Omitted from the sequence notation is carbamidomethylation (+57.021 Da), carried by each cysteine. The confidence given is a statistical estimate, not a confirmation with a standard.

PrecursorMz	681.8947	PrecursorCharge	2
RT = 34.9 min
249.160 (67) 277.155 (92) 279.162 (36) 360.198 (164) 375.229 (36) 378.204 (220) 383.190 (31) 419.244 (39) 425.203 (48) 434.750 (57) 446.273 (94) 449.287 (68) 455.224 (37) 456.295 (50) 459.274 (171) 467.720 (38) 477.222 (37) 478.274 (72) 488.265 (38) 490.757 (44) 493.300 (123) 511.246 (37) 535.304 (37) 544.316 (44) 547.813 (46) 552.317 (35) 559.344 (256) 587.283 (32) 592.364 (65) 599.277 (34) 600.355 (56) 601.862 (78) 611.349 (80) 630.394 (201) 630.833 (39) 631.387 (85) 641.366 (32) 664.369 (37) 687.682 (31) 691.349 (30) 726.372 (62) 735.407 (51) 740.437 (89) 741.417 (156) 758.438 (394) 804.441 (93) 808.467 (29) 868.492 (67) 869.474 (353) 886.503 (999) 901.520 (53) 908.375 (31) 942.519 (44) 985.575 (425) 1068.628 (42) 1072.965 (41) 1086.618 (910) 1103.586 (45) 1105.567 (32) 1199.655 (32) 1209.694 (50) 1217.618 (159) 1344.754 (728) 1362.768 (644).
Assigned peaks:
375.229 → y3+
559.344 → y5+
630.394 → y6+
758.438 → y7+
886.503 → y8+
985.575 → y9+
1086.618 → y10+
600.355 → y11++
277.155 → b2+
378.204 → b3+
804.441 → b7+
1103.586 → b10+
740.437 → y7-H2O+
741.417 → y7-NH3+
868.492 → y8-H2O+
869.474 → y8-NH3+
434.750 → y8-H2O++
535.304 → y10-NH3++
360.198 → b3-H2O+
249.160 → a2+
1362.768 → prec+
Peptide: YLTVQQALADLK (confidence 0.90)
Molecular formula: C62H103N15O19
Precursor mass error: +14.2 ppm
Share of listed intensity explained: 64%
Backbone bonds with an ion: 9 of 11
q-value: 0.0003
Neutral mass: 1361.775 Da

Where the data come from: The sample was taken from Phytophthora nicotianae. Experimental condition: material: zoospore flagella membrane fraction; time: zoospore stage; medium: V8 liquid medium, then 2% water agar for 7 days, zoospores released in water; extract: membrane-enriched (Mem-PER), SDS-PAGE gel band in-gel tryptic digest. The protease here was trypsin. For these measurements the instrument was timsTOF Pro.